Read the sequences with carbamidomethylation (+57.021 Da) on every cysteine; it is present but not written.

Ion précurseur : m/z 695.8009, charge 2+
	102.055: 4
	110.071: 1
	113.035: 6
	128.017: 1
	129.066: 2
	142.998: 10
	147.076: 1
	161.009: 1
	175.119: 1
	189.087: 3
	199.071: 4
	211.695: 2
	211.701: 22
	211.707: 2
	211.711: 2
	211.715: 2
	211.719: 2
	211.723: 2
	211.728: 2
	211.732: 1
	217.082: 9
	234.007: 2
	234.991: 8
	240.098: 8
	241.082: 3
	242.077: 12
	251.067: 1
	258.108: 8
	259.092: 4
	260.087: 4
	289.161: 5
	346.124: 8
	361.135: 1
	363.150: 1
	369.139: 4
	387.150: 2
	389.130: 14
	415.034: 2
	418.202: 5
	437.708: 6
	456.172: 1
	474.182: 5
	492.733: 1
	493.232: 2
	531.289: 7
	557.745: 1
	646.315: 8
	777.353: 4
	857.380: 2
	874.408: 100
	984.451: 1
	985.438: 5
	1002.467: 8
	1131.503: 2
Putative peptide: (+43.01)-SEEQPMDLENR
Chance of being right: 99%
Other candidates: none
PTMs: carbamylation on the N-terminus; Formula: C54H87N17O24S; Precursor mass error: +3.0 ppm; Bond coverage: 9 of 10; Protein: Remodeling and spacing factor 1 (RSF1, Q96T23); Measured neutral mass: 1389.587 Da; Stretches of unproven order: S1-E2
Assignments:
	102.055: 4 [imm(E)]
	110.071: 1 [?]
	113.035: 6 [?]
	128.017: 1 [?]
	129.066: 2 [?]
	142.998: 10 [?]
	147.076: 1 [?]
	161.009: 1 [?]
	175.119: 1 [y(1)]
	189.087: 3 [?]
	199.071: 4 [?]
	211.695: 2 [?]
	211.701: 22 [?]
	211.707: 2 [?]
	211.711: 2 [?]
	211.715: 2 [?]
	211.719: 2 [?]
	211.723: 2 [?]
	211.728: 2 [?]
	211.732: 1 [?]
	217.082: 9 [?]
	234.007: 2 [?]
	234.991: 8 [?]
	240.098: 8 [internal EQ-H2O]
	241.082: 3 [internal EE-H2O]
	242.077: 12 [b(2)-H2O]
	251.067: 1 [?]
	258.108: 8 [internal EQ]
	259.092: 4 [internal EE]
	260.087: 4 [b(2)]
	289.161: 5 [y(2)]
	346.124: 8 [?]
	361.135: 1 [a(3)]
	363.150: 1 [?]
	369.139: 4 [internal EEQ-H2O]
	387.150: 2 [internal EEQ]
	389.130: 14 [b(3)]
	415.034: 2 [?]
	418.202: 5 [y(3)]
	437.708: 6 [y(7)++]
	456.172: 1 [?]
	474.182: 5 [?]
	492.733: 1 [y(8)-H2O++]
	493.232: 2 [?]
	531.289: 7 [y(4)]
	557.745: 1 [y(9)-NH3++]
	646.315: 8 [y(5)]
	777.353: 4 [y(6)]
	857.380: 2 [y(7)-NH3]
	874.408: 100 [y(7)]
	984.451: 1 [y(8)-H2O]
	985.438: 5 [y(8)-NH3]
	1002.467: 8 [y(8)]
	1131.503: 2 [y(9)]

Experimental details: Species: Homo sapiens. Recorded for this sample: strain: U2OS; material: cells; extract: SUMO-modified peptides enriched; method: Q Exactive HF, fractionated; fraction: fraction 0. Enzyme used for proteolysis: trypsin. Acquired with HCD fragmentation.